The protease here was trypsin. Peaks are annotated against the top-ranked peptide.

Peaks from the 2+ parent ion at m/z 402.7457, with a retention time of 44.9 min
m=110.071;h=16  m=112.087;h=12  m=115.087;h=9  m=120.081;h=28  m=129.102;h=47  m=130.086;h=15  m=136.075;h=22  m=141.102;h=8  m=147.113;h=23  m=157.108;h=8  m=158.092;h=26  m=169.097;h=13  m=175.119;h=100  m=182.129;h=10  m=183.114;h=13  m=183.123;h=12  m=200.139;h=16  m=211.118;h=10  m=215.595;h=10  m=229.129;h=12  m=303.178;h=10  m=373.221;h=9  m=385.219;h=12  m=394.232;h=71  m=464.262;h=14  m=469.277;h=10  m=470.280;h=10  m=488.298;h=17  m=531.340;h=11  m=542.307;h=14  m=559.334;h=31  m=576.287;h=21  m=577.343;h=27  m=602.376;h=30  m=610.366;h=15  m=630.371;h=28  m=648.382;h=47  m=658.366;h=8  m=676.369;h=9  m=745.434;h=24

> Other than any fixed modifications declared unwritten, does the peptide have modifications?
The answer is no.

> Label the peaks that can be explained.
112.087  immonium R-NH3
120.081  immonium F
157.108  y1-H2O
158.092  y1-NH3
175.119  y1
211.118  b2-NH3
229.129  y2-NH3
394.232  precursor-NH3++
464.262  y4
488.298  b4
531.340  a5
542.307  b5-NH3
559.334  b5
577.343  y5
602.376  a6
630.371  b6
648.382  y6

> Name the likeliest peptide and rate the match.
RAIFAAR (0.99)

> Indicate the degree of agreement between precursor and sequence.
Expected m/z 402.7456; deviation +0.3 ppm.

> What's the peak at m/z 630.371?
m/z 630.371 = b6; the first 6 residues (RAIFAA), charge 1+.

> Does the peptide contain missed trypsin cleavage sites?
1, located after R1.